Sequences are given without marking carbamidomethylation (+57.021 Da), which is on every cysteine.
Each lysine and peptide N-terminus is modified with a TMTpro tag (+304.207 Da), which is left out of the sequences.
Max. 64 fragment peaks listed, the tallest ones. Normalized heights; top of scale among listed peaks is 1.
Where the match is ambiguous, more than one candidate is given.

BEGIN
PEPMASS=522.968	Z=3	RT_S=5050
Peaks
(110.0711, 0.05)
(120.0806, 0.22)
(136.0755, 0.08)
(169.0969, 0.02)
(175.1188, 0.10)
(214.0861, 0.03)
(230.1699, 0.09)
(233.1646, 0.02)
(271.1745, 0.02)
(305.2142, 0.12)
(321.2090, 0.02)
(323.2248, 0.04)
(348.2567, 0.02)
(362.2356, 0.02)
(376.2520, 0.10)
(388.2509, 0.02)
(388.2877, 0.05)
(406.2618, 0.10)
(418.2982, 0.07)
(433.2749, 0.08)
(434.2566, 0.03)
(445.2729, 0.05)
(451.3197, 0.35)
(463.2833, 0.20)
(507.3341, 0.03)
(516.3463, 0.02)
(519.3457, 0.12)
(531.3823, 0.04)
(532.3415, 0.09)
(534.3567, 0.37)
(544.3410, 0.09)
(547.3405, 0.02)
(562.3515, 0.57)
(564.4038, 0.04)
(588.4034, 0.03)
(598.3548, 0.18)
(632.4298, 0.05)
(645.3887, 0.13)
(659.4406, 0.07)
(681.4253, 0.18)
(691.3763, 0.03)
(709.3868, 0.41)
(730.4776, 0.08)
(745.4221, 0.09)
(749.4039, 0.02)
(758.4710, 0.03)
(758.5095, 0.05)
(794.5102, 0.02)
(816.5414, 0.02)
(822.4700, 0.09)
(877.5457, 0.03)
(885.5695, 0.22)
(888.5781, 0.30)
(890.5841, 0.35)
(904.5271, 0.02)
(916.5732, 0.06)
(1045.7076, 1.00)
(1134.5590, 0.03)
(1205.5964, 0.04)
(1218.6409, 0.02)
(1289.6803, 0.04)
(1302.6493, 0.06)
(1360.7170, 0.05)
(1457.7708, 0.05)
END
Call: ASVM(+15.99)LFM(+15.99)K [0.99]
Modified residues: oxidation on M4 and oxidation on M7; Formula: C58[13C]14H121N11[15N]4O18S2; Calculated mass: 1565.8807 Da; Explained intensity: 46%; Bond coverage: 7 of 7; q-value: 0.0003
Fragment ions:
  120.0806 immonium F
  305.2142 tag ion
  348.2567 a1
  376.2520 b1
  445.2729 b2-H2O
  451.3197 y1
  463.2833 b2
  534.3567 a3
  544.3410 b3-H2O
  562.3515 b3
  598.3548 y2
  645.3887 b4-CH4SO
  681.4253 y3-CH4SO
  691.3763 b4-H2O
  709.3868 b4
  745.4221 y3
  758.4710 b5-CH4SO
  794.5102 y4-CH4SO
  822.4700 b5

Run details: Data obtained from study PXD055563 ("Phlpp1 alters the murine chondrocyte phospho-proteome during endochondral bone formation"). Taxonomy: Mus musculus. The sample: material: chondrocytes; extract: total protein (unenriched); fraction: 06. Enzyme: trypsin. Mass spectrometer: Orbitrap Fusion Lumos.